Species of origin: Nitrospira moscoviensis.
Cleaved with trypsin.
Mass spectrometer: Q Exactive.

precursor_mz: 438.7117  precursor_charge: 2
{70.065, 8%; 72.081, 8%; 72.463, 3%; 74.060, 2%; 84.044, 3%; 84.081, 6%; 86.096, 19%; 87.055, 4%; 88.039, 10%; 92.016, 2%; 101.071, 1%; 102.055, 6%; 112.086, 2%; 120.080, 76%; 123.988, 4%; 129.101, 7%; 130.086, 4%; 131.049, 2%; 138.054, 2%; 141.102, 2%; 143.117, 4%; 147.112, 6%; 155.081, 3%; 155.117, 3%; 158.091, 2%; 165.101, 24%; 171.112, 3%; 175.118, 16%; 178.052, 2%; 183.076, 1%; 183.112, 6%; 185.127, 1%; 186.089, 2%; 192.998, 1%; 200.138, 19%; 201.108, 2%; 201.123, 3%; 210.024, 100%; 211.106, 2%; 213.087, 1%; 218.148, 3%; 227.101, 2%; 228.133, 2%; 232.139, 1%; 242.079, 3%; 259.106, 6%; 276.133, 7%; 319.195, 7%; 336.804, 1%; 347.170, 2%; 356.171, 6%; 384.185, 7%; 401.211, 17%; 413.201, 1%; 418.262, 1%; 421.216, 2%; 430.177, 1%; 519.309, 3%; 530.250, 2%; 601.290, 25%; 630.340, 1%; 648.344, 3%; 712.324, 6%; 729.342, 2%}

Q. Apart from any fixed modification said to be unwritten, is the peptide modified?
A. Nope.

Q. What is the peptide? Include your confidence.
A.
1. FQAEPER (prob. 0.99)

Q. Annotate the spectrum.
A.
120.080: imm(F)
601.290: y5
401.211: y3
175.118: y1
70.065: imm(P)
384.185: y3-17
276.133: b2
102.055: imm(E)
712.324: y6-17
259.106: b2-17
356.171: y6-18^2
84.044: imm(E-18)
112.086: imm(R-17)
158.091: y1-17
530.250: y4
729.342: y6
347.170: b3
101.071: imm(Q)

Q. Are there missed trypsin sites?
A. Zero.

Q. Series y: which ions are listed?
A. y1, y3, y4, y5 and y6.

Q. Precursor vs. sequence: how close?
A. The calculated m/z equals 438.7141; accordingly, the error equals -5.6 ppm.